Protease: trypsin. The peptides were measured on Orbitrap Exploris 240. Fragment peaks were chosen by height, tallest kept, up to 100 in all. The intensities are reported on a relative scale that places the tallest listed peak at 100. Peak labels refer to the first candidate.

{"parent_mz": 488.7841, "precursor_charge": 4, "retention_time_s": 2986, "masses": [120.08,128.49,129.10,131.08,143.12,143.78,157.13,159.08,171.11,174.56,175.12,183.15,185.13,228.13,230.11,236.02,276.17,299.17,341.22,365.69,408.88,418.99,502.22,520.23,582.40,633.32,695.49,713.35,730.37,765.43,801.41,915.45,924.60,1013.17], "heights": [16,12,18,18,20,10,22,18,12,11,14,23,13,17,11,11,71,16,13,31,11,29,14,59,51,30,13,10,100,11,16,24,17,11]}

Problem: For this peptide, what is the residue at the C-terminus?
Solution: Arginine, written R.

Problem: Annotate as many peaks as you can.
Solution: 730.37 is y6, 276.17 is y2, 520.23 is y4, 582.40 is b6, 365.69 is y6^2, 633.32 is y5, 915.45 is y8, 157.13 is int AL-28, 143.12 is int LG-28, 131.08 is int SA-28, 159.08 is int SA, 924.60 is b10, 228.13 is int LN, 801.41 is y7, 299.17 is int ALN, 502.22 is y4-18, 175.12 is y1, 185.13 is int AL, 171.11 is int LG, 230.11 is int SAA, 713.35 is y6-17

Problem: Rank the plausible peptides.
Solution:
#1 KILGLGLSAALNAPIEDTR (prob. 99%)